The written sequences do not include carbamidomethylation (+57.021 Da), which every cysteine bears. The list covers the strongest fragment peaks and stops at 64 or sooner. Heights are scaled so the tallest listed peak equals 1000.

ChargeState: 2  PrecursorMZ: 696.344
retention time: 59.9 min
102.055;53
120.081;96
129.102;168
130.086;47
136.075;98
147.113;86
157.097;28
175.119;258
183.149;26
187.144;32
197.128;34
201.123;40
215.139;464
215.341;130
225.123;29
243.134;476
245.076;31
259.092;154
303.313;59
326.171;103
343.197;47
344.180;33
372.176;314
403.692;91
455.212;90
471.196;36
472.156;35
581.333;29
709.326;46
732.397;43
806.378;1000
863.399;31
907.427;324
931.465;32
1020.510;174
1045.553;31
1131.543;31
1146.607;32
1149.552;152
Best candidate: LEELTPNYGAER [almost certain]
Mods: none
Chemical formula: C60H94N16O22
Monoisotopic mass: 1390.6729 Da
Explained intensity: 74%
Bond coverage: 6 of 11
Stretches of unproven order: L1-E2, N7-E11
Assignments: E immonium = 102.055, Y immonium = 136.075, y1 = 175.119, a2 = 215.139, b2-H2O = 225.123, b2 = 243.134, int EE = 259.092, a3 = 344.180, b3 = 372.176, y7++ = 403.692, y6 = 709.326, y7 = 806.378, y8 = 907.427, y9 = 1020.510, y10-H2O = 1131.543, y10 = 1149.552

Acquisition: The peptides result from digestion with trypsin. Instrument of acquisition: Q Exactive HF.